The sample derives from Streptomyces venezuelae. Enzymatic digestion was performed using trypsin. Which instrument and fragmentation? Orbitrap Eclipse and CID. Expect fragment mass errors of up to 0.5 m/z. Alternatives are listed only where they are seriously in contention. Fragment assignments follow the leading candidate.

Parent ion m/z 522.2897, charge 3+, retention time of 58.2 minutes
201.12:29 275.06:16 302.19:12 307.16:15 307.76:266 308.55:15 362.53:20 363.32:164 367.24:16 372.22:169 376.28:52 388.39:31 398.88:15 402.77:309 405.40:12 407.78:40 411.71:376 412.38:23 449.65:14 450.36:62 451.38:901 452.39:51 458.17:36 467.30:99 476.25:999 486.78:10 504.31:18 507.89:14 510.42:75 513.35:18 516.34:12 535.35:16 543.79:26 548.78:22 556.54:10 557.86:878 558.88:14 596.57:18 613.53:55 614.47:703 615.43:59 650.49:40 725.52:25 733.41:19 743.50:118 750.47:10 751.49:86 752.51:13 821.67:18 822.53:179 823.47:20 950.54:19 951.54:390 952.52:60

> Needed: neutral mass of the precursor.
Using (m/z − 1.00728) × 3, the mass is 1563.847 Da.

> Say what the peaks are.
307.76  y2^2+
363.32  y3-H2O^2+
372.22  y3^2+
376.28  b4^2+
402.77  b5-H2O^2+
407.78  y4^2+
411.71  b5^2+
451.38  y1
452.39  y1 isotope
467.30  b6-H2O^2+
476.25  b6^2+
548.78  b7-H2O^2+
557.86  b7^2+
614.47  y2
615.43  y2 isotope
650.49  b3
725.52  y3-H2O
743.50  y3
751.49  b4
752.51  b4 isotope
822.53  b5
823.47  b5 isotope
951.54  b6
952.52  b6 isotope

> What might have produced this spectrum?
[TMTpro]-MVDTAEYK[TMTpro], probability 0.99

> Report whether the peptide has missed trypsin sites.
Missed cleavages: none.

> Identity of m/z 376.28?
mz=376.28; ion=b4^2+; description=the first 4 residues (MVDT), charge 2+

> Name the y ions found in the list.
y1, y2, y3 and y4.

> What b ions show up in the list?
b3, b4, b5, b6 and b7.